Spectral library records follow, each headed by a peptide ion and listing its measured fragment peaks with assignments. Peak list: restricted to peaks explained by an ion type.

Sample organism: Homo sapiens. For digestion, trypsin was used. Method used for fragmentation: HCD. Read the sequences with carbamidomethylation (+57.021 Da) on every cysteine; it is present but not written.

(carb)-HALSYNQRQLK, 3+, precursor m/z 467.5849
101.071 Th / 16 imm(Q);
110.072 Th / 100 imm(H);
129.102 Th / 71 y1-H2O;
130.086 Th / 55 y1-NH3;
136.076 Th / 52 imm(Y);
147.113 Th / 60 y1;
153.077 Th / 38 a1;
181.073 Th / 19 b1;
252.109 Th / 14 b2;
461.909 Th / 30 p-NH3+++;
518.780 Th / 45 y8++;
575.327 Th / 21 y9++;
610.841 Th / 38 y10++;
786.460 Th / 13 y6;
1036.553 Th / 16 y8
Estimated confidence: 0.99

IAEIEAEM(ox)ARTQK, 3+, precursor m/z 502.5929
102.055 Th / 37 imm(E);
129.102 Th / 91 y1-H2O;
130.086 Th / 53 y1-NH3;
147.113 Th / 100 y1;
157.133 Th / 65 a2;
185.128 Th / 61 b2;
258.144 Th / 29 y2-NH3;
314.172 Th / 25 b3;
475.739 Th / 23 y8++;
531.255 Th / 18 y9-H2O++;
540.260 Th / 39 y9++;
596.804 Th / 30 y10++;
629.324 Th / 19 y11-CH4SO++;
661.320 Th / 28 y11++;
664.840 Th / 21 y12-CH4SO++;
696.842 Th / 38 y12++;
885.401 Th / 22 b8-H2O;
950.474 Th / 23 y8
Estimated confidence: 0.99